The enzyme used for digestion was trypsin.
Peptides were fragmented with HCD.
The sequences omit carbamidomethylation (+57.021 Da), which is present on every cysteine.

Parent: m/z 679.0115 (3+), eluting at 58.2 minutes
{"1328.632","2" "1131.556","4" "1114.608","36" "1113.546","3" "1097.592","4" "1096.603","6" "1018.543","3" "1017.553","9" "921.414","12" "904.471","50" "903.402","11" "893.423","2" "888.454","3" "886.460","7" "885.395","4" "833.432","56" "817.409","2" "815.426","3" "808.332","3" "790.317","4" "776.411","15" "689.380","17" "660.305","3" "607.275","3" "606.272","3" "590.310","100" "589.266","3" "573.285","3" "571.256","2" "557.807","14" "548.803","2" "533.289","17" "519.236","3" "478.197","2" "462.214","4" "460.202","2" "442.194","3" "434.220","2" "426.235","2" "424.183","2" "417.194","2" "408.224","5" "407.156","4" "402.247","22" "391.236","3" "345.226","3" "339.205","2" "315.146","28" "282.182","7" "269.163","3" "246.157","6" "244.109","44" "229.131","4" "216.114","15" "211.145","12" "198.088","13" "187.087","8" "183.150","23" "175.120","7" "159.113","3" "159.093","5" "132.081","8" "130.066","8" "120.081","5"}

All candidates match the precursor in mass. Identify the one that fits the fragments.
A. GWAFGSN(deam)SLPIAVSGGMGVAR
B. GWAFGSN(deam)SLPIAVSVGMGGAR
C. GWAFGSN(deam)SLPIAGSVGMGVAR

The peptide is GWAFGSN(deam)SLPIAGSVGMGVAR (C). Number of matched b and y ions: 19 for A, 15 for B and 21 for C.

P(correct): 99%
Assignments:
ion	m/z
Imm-F	120.08
Imm-W	159.09
y1	175.12
int(LP-28)	183.15
int(LP)	211.15
a2	216.11
y2-17	229.13
b2	244.11
y2	246.16
int(PIA)	282.18
b3	315.15
int(PIAG)	339.21
y3	345.23
y4	402.25
int(FGSN(deam))	407.16
int(PIAGS)	426.24
a4	434.22
b4	462.21
b5	519.24
y5	533.29
y12-18^2	548.80
y12^2	557.81
y6-17	573.29
y6	590.31
b6	606.27
y7	689.38
y8	776.41
b8-18	790.32
b8	808.33
y9-18	815.43
y9	833.43
y10-18	886.46
a9	893.42
b9-18	903.40
y10	904.47
b9	921.41
y11	1017.55
y12-18	1096.60
y12-17	1097.59
b11-18	1113.55
y12	1114.61
b11	1131.56
b14-18	1328.63